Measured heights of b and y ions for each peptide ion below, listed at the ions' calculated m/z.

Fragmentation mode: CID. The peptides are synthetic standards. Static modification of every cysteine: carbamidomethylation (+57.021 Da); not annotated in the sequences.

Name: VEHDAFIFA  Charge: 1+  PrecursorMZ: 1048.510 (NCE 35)
366.177:1.0 <b3>
481.204:4.0 <b4>
552.241:8.0 <b5>
683.340:3.0 <y6>
699.310:31.0 <b6>
812.394:100.0 <b7>
820.399:12.0 <y7>
959.462:78.0 <b8>

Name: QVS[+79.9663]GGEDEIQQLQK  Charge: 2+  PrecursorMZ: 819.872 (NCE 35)
275.171:18.0 <y2>
388.255:32.0 <y3>
395.133:6.0 <b3>
452.154:2.0 <b4>
501.267:1.0 <y8^2>
509.176:9.0 <b5>
516.314:48.0 <y4>
565.788:18.0 <y9^2>
594.299:3.0 <y10^2>
622.810:9.0 <y11^2>
638.218:19.0 <b6>
644.373:100.0 <y5>
706.309:23.0 <y12^2>
753.245:30.0 <b7>
757.457:51.0 <y6>
882.288:5.0 <b8>
886.499:25.0 <y7>
995.372:4.0 <b9>
1001.526:31.0 <y8>
1123.430:3.0 <b10>
1130.569:5.0 <y9>
1187.590:6.0 <y10>
1244.612:9.0 <y11>
1251.489:6.0 <b11>
1364.573:3.0 <b12>
1411.610:11.0 <y12>
1492.632:6.0 <b13>

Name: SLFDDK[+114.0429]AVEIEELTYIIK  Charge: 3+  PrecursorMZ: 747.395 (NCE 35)
260.197:12.0 <y2>
348.192:3.0 <b3>
373.281:19.0 <y3>
463.219:6.0 <b4>
495.748:6.0 <b8^2>
504.784:2.0 <y8^2>
536.344:100.0 <y4>
560.269:18.0 <b9^2>
561.326:12.0 <y9^2>
578.246:5.0 <b5>
616.812:19.0 <b10^2>
625.848:6.0 <y10^2>
637.392:67.0 <y5>
675.382:5.0 <y11^2>
681.333:19.0 <b11^2>
710.900:3.0 <y12^2>
750.476:2.0 <y6>
802.396:18.0 <b13^2>
820.384:9.0 <b6>
831.969:5.0 <y13^2>
852.920:34.0 <b14^2>
879.519:52.0 <y7>
889.483:5.0 <y14^2>
891.421:14.0 <b7>
934.452:16.0 <b15^2>
946.996:21.0 <y15^2>
990.489:41.0 <b8>
1008.561:44.0 <y8>
1020.530:91.0 <y16^2>
1047.536:56.0 <b17^2>
1119.532:28.0 <b9>
1121.645:14.0 <y9>
1232.616:12.0 <b10>
1250.688:4.0 <y10>
1361.658:2.0 <b11>
1490.701:1.0 <b12>

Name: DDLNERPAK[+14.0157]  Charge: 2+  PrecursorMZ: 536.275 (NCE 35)
161.128:2.0 <y1>
231.061:1.0 <b2>
307.685:1.0 <y5^2>
329.218:9.0 <y3>
344.145:1.0 <b3>
364.706:4.0 <y6^2>
421.248:100.0 <y7^2>
458.188:1.0 <b4>
478.762:73.0 <y8^2>
485.319:16.0 <y4>
587.231:4.0 <b5>
614.362:4.0 <y5>
728.405:9.0 <y6>
743.332:6.0 <b6>
841.489:2.0 <y7>
911.422:7.0 <b8>

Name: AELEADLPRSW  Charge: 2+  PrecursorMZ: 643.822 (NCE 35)
201.087:4.0 <b2>
205.097:2.0 <y1>
292.129:3.0 <y2>
314.171:9.0 <b3>
443.214:8.0 <b4>
448.230:4.0 <y3>
514.251:9.0 <b5>
541.777:2.0 <b10^2>
543.783:25.0 <y9^2>
545.283:100.0 <y4>
629.278:12.0 <b6>
658.367:18.0 <y5>
742.362:49.0 <b7>
773.394:27.0 <y6>
839.415:2.0 <b8>
844.431:27.0 <y7>
973.474:12.0 <y8>
995.516:5.0 <b9>
1082.548:4.0 <b10>
1086.558:5.0 <y9>

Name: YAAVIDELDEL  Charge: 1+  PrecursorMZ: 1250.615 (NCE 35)
405.213:2.0 <b4>
489.255:1.0 <y4>
518.297:6.0 <b5>
618.298:2.0 <y5>
633.324:7.0 <b6>
733.325:5.0 <y6>
762.367:28.0 <b7>
846.409:10.0 <y7>
875.451:32.0 <b8>
945.478:5.0 <y8>
990.478:43.0 <b9>
1016.515:6.0 <y9>
1119.520:100.0 <b10>

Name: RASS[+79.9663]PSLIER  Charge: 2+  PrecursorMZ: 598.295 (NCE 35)
175.119:3.0 <y1>
228.146:6.0 <b2>
304.162:3.0 <y2>
315.178:2.0 <b3>
333.634:2.0 <b6^2>
417.246:8.0 <y3>
482.176:3.0 <b4>
511.239:1.0 <b9^2>
530.330:5.0 <y4>
617.362:1.0 <y5>
714.414:100.0 <y6>
779.345:2.0 <b7>
881.413:3.0 <y7>
892.429:4.0 <b8>
968.445:5.0 <y8>
1021.471:5.0 <b9>
1039.482:1.0 <y9>

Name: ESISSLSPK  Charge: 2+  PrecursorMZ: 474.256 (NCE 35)
217.082:52.0 <b2>
244.166:8.0 <y2>
330.166:17.0 <b3>
331.198:20.0 <y3>
366.219:7.0 <y7^2>
417.198:6.0 <b4>
444.282:6.0 <y4>
504.230:2.0 <b5>
531.314:11.0 <y5>
617.314:7.0 <b6>
618.346:58.0 <y6>
704.346:7.0 <b7>
731.430:100.0 <y7>

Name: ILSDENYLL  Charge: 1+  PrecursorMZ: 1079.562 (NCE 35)
429.234:5.0 <b4>
522.292:10.0 <y4>
558.277:7.0 <b5>
651.335:3.0 <y5>
672.320:11.0 <b6>
766.362:1.0 <y6>
835.383:99.0 <b7>
853.394:12.0 <y7>
948.467:100.0 <b8>
966.478:5.0 <y8>

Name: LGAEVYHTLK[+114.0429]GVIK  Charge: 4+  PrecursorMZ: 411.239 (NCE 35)
147.113:3.0 <y1>
171.113:5.0 <b2>
242.150:2.0 <b3>
257.841:2.0 <y6^3>
260.197:5.0 <y2>
329.716:2.0 <y5^2>
359.265:2.0 <y3>
371.193:2.0 <b4>
385.695:1.0 <b7^2>
386.258:2.0 <y6^2>
391.564:3.0 <y9^3>
416.287:6.0 <y4>
424.587:2.0 <y10^3>
428.563:2.0 <b11^3>
436.782:3.0 <y7^2>
461.586:20.0 <b12^3>
467.601:1.0 <y11^3>
470.261:2.0 <b5>
491.280:24.0 <y12^3>
492.761:4.0 <b9^2>
499.280:4.0 <b13^3>
505.311:3.0 <y8^2>
510.288:100.0 <y13^3>
586.843:12.0 <y9^2>
613.830:1.0 <b10^2>
636.377:16.0 <y10^2>
658.425:1.0 <y5>
691.875:7.0 <b12^2>
700.898:13.0 <y11^2>
736.417:2.0 <y12^2>

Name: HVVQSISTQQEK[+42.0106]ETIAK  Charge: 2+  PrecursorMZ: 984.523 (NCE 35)
331.234:3.0 <y3>
336.203:8.0 <b3>
432.282:8.0 <y4>
464.262:19.0 <b4>
490.762:4.0 <b9^2>
551.294:8.0 <b5>
554.791:2.0 <b10^2>
561.324:7.0 <y5>
609.322:2.0 <y10^2>
619.312:3.0 <b11^2>
652.838:2.0 <y11^2>
664.378:32.0 <b6>
704.365:2.0 <b12^2>
709.380:2.0 <y12^2>
731.430:12.0 <y6>
751.410:11.0 <b7>
752.896:5.0 <y13^2>
768.886:1.0 <b13^2>
816.926:6.0 <y14^2>
819.410:5.0 <b14^2>
852.457:10.0 <b8>
860.472:15.0 <y7>
875.952:1.0 <b15^2>
911.471:7.0 <b16^2>
988.531:1.0 <y8>
1108.575:13.0 <b10>
1116.589:21.0 <y9>
1217.637:29.0 <y10>
1237.617:16.0 <b11>
1304.669:100.0 <y11>
1407.723:9.0 <b12>
1417.753:23.0 <y12>
1504.785:26.0 <y13>
1536.765:13.0 <b13>
1632.844:16.0 <y14>
1637.813:3.0 <b14>
1731.912:44.0 <y15>
1750.897:6.0 <b15>
1821.934:2.0 <b16>
1830.981:2.0 <y16>

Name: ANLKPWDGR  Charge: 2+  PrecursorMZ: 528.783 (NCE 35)
186.087:11.0 <b2>
232.140:36.0 <y2>
299.171:9.0 <b3>
379.701:6.0 <y6^2>
427.266:2.0 <b4>
436.243:5.0 <y7^2>
493.264:4.0 <y8^2>
630.299:100.0 <y5>
758.394:11.0 <y6>
825.425:45.0 <b7>
871.478:3.0 <y7>